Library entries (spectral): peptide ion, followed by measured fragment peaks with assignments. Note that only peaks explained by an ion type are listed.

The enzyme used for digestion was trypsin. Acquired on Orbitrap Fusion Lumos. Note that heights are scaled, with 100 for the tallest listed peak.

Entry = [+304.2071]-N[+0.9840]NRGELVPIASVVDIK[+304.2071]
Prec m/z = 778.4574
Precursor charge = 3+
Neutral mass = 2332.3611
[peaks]
{420.241, 47} b1
{438.726, 30} b5 2+
{451.317, 71} y1
{495.270, 30} b6 2+
{544.800, 28} b7 2+
{564.402, 43} y2
{593.328, 28} b8 2+
{649.871, 38} b9 2+
{679.429, 71} y3
{685.386, 31} b10 2+
{719.900, 36} b11-H2O 2+
{728.902, 95} b11 2+
{769.436, 21} b12-H2O 2+
{957.562, 35} y15 2+
{972.499, 19} b6-NH3
{1088.593, 100} b7
Reliability: 0.99

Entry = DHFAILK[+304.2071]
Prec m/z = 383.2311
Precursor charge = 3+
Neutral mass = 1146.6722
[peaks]
{253.092, 42} b2
{305.214, 18} whole tag
{400.161, 58} b3
{451.319, 100} y1
{471.197, 69} b4
{556.287, 7} a5
{564.404, 19} y2
{584.281, 8} b5
Reliability: 0.99

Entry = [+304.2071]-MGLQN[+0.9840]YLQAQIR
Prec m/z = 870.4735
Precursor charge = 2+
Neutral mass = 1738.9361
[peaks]
{305.215, 21} whole tag
{408.260, 9} a1
{416.262, 7} y3
{436.255, 17} b1
{476.247, 7} int(YLQA)
{493.276, 11} b2
{578.365, 9} a3
{606.357, 10} b3
{615.355, 6} y5
{734.419, 16} b4
{849.445, 22} b5
{891.503, 100} y7
{1006.528, 16} y8
{1304.701, 10} y11
Reliability: 0.99